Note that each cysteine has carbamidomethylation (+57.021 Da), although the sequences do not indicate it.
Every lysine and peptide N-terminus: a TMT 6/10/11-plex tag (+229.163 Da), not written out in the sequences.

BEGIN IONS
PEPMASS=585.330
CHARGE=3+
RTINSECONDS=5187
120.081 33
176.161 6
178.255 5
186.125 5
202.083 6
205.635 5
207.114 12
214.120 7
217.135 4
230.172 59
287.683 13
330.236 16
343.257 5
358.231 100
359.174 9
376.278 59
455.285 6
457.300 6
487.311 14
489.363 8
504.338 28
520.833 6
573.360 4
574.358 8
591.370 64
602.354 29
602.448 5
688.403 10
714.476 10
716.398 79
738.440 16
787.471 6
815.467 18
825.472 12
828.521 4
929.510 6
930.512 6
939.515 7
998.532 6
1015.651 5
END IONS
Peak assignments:
- 376.278: y(1)
- 504.338: y(2)
- 591.370: y(3)
- 738.440: y(4)
- 825.472: y(5)
- 939.515: y(6)
- 358.231: b(1)
- 455.285: b(2)
- 602.354: b(3)
- 716.398: b(4)
- 815.467: b(5)
- 929.510: b(6)
- 487.311: y(2)-NH3
- 573.360: y(3)-H2O
- 998.532: b(7)-H2O
- 330.236: a(1)
- 574.358: a(3)
- 688.403: a(4)
- 787.471: a(5)
- 186.125: int(NV-CO)
- 202.083: int(NS)
- 214.120: int(NV)
- 359.174: int(PFN)
- 120.081: imm(F)
- 230.172: cleaved tag
- 930.512: b(6) M+1
Potential peptides:
* QPFNVNSFSQK (0.99)
Modifications: only the fixed ones
Chemical formula: C74[13C]8H126N18[15N]2O22
Bonds covered: 10 of 10
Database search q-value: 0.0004
Protein match: Histidinol-phosphate aminotransferase (hisC, B8FP20)
Protein positions: 248-258
Organism: Desulfitobacterium hafniense
Observed mass: 1752.968 Da
Stretches of unproven order: none

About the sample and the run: The sample was sourced from Desulfitobacterium hafniense DCB-2. Conditions of this sample: strain: DCB-2; material: cells; extract: OFF-Gel peptide fraction; fraction: 12. The digesting enzyme was trypsin. Fragmentation was carried out by HCD, with Orbitrap Fusion Lumos as the instrument.